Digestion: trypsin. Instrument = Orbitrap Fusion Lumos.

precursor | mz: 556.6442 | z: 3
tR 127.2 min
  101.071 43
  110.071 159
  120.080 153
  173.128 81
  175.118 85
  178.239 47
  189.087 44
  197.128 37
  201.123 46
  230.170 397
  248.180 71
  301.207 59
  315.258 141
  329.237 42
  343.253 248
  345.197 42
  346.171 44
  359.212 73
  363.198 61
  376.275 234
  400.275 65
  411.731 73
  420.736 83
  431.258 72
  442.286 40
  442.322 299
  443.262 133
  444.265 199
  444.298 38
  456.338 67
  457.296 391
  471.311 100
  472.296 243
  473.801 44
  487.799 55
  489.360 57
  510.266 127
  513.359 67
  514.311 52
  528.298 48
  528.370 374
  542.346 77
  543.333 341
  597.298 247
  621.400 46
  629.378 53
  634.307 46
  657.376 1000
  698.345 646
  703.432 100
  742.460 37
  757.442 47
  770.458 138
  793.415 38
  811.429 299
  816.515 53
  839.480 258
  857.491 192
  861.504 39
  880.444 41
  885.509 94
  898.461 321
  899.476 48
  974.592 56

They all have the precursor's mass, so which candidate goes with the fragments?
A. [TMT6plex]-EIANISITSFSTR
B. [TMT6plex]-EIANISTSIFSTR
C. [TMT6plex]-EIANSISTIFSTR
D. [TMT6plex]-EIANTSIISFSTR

A, which is [TMT6plex]-EIANISITSFSTR. For the b and y ions, the match counts are 13 for A, 11 for B, 9 for C and 8 for D.

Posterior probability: 99%
Interpreted peaks: y1+ +R = 175.118 | y3+ +ST = 363.198 | y4+ +F = 510.266 | y5+ +S = 597.298 | y6+ +T = 698.345 | y7+ +I = 811.429 | y8+ +S = 898.461 | b1+ +[TMT6plex]-E = 359.212 | b2+ +I = 472.296 | b3+ +A = 543.333 | b4+ +N = 657.376 | b5+ +I = 770.458 | b6+ +S = 857.491 | y3-NH3+ = 346.171 | y7-H2O+ = 793.415 | y8-H2O+ = 880.444 | b6-H2O+ = 839.480 | a2+ = 444.298 | a4+ = 629.378 | a5+ = 742.460 | int(IS-CO) = 173.128 | int(TS) = 189.087 | int(IS) = 201.123 | imm F = 120.080 | intact tag = 230.170